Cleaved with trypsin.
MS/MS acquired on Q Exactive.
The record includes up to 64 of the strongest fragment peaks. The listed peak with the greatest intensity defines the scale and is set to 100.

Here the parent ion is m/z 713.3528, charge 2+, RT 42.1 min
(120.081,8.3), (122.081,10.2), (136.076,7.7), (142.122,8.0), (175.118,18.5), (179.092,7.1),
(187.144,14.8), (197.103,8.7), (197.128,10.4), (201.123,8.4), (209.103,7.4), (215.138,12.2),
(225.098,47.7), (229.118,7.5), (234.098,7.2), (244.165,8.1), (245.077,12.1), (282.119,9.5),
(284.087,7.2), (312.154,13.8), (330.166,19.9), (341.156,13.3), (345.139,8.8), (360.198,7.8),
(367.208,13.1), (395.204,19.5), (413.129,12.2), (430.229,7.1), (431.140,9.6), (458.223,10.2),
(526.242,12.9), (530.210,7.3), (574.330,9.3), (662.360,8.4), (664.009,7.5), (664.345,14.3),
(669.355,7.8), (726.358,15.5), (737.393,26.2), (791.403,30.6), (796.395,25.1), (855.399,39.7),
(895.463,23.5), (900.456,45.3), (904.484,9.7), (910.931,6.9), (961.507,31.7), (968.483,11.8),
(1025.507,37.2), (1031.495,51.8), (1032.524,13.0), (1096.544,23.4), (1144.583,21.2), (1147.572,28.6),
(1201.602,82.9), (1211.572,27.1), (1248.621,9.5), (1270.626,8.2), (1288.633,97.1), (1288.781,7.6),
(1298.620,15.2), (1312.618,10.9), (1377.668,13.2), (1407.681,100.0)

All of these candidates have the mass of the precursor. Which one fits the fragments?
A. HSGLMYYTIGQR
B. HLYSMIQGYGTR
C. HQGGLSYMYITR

A. Compare the matched b and y ions: 13 for A, 2 for B and 2 for C.

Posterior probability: 99%
Annotation:
- 136.08: immonium Y
- 175.12: y1
- 197.10: a2
- 225.10: b2
- 282.12: b3
- 360.20: y3
- 367.21: a4
- 395.20: b4
- 526.24: b5
- 574.33: y5
- 737.39: y6
- 900.46: y7
- 1031.50: y8
- 1144.58: y9
- 1201.60: y10
- 1270.63: y11-H2O
- 1288.63: y11